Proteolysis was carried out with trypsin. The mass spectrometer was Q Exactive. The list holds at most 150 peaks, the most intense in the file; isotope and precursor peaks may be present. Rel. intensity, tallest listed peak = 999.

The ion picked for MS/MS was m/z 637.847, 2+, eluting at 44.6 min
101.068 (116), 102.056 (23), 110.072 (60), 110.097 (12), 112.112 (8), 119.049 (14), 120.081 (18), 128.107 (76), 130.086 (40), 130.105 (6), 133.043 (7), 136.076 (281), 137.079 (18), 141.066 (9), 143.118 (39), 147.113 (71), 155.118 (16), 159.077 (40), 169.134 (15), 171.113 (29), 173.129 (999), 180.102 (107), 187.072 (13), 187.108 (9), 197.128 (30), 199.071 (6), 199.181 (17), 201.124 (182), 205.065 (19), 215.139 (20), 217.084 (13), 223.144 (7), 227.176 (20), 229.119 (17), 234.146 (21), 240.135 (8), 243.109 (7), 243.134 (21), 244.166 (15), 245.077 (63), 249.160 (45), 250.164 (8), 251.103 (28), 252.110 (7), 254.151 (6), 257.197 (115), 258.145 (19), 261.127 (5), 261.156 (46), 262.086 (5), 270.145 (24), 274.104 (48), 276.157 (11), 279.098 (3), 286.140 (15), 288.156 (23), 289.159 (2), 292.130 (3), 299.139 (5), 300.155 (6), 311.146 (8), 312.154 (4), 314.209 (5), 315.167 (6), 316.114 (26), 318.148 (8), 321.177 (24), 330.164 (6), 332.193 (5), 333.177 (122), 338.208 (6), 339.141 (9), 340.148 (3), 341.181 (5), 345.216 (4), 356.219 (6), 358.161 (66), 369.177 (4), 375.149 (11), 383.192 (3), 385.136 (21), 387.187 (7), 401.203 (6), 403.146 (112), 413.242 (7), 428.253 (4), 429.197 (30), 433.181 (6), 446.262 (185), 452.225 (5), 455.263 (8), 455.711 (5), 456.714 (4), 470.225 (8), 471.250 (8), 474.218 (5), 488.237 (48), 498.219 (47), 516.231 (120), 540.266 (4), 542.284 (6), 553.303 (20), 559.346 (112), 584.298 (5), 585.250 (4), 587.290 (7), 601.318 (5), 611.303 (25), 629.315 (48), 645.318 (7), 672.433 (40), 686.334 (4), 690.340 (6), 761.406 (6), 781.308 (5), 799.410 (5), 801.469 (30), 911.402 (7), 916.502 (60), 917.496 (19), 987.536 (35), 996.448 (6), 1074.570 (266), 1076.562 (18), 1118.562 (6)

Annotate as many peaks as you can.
{"147.113": "y1", "276.157": "y2", "333.177": "y3", "446.262": "y4", "559.346": "y5", "672.433": "y6", "801.469": "y7", "916.502": "y8", "987.536": "y9", "1074.570": "y10", "201.124": "b2", "288.156": "b3", "474.218": "b5", "130.086": "y1-NH3", "258.145": "y2-H2O", "315.167": "y3-H2O", "428.253": "y4-H2O", "270.145": "b3-H2O", "341.181": "b4-H2O", "585.250": "b6-H2O", "173.129": "a2", "141.066": "int(SA-H2O)", "143.118": "int(LG-CO)", "159.077": "int(SA)", "171.113": "int(LG)", "187.072": "int(AD)", "187.108": "int(VS)", "199.181": "int(II-CO)", "215.139": "int(EI-CO)", "217.084": "int(DE-CO)", "227.176": "int(II)", "243.134": "int(EI)", "245.077": "int(DE)", "274.104": "int(SAD)", "300.155": "int(LGE)", "316.114": "int(ADE)", "338.208": "int(EII-H2O)", "356.219": "int(EII)", "358.161": "int(DEI)", "403.146": "int(SADE)", "413.242": "int(ILGE)", "429.197": "int(ADEI)", "102.056": "immonium E", "289.159": "b3 isotope"}

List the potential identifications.
TVSADEIILGEK - confident, 99%

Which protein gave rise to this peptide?
Transport-associated protein (TPE_2365, S6A925, Treponema pedis), residues 185 to 196.

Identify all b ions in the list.
b2, b3 and b5.